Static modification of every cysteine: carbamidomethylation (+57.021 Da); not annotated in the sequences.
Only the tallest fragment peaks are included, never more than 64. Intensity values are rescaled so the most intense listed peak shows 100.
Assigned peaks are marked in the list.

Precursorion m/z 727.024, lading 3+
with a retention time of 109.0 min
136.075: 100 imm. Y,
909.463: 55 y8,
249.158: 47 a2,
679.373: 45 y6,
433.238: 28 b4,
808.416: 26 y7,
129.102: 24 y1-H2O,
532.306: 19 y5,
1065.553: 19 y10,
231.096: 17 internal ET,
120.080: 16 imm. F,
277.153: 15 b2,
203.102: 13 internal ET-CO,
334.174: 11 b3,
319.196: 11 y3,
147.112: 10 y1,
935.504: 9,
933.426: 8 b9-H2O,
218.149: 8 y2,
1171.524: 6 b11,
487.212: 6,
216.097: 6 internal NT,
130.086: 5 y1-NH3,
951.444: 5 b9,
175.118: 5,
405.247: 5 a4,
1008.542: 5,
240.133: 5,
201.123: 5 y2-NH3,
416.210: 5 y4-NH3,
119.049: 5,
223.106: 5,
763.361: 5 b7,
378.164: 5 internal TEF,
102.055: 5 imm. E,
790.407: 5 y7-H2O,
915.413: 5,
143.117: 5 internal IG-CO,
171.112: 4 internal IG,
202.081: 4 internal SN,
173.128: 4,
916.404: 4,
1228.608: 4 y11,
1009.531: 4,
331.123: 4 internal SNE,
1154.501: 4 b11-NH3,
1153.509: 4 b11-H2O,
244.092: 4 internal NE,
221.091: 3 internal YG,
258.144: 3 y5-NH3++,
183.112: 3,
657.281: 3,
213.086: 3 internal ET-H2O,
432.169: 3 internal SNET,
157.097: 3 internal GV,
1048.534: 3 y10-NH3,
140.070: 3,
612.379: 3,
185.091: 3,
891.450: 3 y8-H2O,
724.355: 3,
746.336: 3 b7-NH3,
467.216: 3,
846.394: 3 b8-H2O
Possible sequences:
#1 YIGVSNETSYGVTEFVNTAK | 99%
Modified residues: none | Elemental formula: C97H147N23O34 | Theoretical neutral mass: 2178.0481 Da | Backbone bonds with an ion: 14 of 19 | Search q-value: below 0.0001 | Observed mass: 2178.050 Da | Residues the ladder does not order: Y1-I2, S5-E7, T8-S9, V16-N17

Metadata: Sample details: organism: Arabidopsis thaliana; strain: Col-0; material: purified chloroplasts from rosette leaves; time: about 9 weeks after sowing; medium: potting mix, short day (10 h light); extract: PreOmics iST lysis, S-trap tryptic digest. Proteolysis was carried out with trypsin. Instrument used: Q Exactive HF. Fragmentation used: HCD.